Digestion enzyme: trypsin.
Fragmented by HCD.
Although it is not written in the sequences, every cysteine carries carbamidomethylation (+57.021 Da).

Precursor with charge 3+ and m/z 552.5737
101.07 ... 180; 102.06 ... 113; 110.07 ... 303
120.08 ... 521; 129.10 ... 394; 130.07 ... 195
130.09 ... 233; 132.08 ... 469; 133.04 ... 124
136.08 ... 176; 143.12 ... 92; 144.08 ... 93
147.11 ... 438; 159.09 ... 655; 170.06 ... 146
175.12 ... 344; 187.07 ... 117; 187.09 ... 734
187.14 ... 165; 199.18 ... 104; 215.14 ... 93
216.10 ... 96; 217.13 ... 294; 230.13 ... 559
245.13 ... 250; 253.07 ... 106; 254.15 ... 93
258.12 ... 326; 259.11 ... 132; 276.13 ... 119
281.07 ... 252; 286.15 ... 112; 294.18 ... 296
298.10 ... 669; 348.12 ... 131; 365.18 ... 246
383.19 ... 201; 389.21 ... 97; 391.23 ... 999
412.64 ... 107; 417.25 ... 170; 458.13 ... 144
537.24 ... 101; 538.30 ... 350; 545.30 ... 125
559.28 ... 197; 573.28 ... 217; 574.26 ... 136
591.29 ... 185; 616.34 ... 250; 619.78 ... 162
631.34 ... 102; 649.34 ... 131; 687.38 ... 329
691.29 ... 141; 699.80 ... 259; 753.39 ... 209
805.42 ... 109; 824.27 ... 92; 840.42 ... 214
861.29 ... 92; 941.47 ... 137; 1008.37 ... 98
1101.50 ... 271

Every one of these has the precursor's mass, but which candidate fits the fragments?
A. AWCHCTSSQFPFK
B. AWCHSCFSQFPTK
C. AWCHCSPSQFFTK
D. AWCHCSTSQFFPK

A, AWCHCTSSQFPFK. Looking at matched b and y ions, we get 11 for A, 5 for B, 6 for C and 9 for D.

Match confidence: 99%
Assigned peaks: immonium Q at 101.07 | immonium H at 110.07 | immonium F at 120.08 | y1-H2O at 129.10 | y1-NH3 at 130.09 | immonium C(cam) at 133.04 | y1 at 147.11 | immonium W at 159.09 | int SQ at 216.10 | int FP-CO at 217.13 | a2 at 230.13 | int FP at 245.13 | b2 at 258.12 | int QF at 276.13 | y2 at 294.18 | int CH at 298.10 | y3 at 391.23 | int CHC at 458.13 | y4 at 538.30 | y10²⁺ at 619.78 | y5-NH3 at 649.34 | y11-NH3²⁺ at 691.29 | y11²⁺ at 699.80 | y6 at 753.39 | y7 at 840.42 | y8 at 941.47 | y9 at 1101.50